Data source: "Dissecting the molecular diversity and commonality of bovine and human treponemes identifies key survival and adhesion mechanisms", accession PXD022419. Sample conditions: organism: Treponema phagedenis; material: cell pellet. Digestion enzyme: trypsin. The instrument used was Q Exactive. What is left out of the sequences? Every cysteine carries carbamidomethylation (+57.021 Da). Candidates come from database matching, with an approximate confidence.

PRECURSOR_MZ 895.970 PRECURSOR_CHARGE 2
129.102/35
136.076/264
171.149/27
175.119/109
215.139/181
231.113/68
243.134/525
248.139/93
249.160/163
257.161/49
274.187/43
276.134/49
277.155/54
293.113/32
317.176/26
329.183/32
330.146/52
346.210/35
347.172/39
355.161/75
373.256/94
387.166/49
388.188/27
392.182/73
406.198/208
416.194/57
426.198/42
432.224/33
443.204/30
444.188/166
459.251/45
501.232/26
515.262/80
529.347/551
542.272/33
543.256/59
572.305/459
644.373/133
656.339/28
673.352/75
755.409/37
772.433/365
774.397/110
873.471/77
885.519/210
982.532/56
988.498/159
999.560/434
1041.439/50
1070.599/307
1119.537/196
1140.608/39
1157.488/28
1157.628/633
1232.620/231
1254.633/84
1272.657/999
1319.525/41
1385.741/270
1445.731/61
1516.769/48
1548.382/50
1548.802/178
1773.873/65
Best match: LEYIDSANIQDGVVVR (confidence 99%)
Modified residues: none
Monoisotopic mass: 1789.9210 Da
Share of listed intensity explained: 67%
Bond coverage: 13 of 15
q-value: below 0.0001
Order not fixed by the main ion series: L1-E2, G12-V13
Peak identities: y1 = 175.119, y2 = 274.187, y3 = 373.256, y5 = 529.347, y6 = 644.373, y7 = 772.433, y8 = 885.519, y9 = 999.560, y10 = 1070.599, y11 = 1157.628, y12 = 1272.657, y13 = 1385.741, y14 = 1548.802, b2 = 243.134, b3 = 406.198, y2-NH3 = 257.161, y7-NH3 = 755.409, y9-NH3 = 982.532, y11-NH3 = 1140.608, b3-H2O = 388.188, a2 = 215.139, internal-YI-CO = 249.160, internal-YI = 277.155, internal-EY = 293.113, internal-YID = 392.182, imm Y = 136.076
Probably mixed in: QFAGGVIMDVTTPEQAK (2+, m/z 896.45): b2 = 276.134, y3 = 346.210, b3 = 347.172, y5 = 572.305, y6 = 673.352, y7 = 774.397, y8 = 873.471, y9 = 988.498, y10 = 1119.537, y11 = 1232.620, y14 = 1445.731, y15 = 1516.769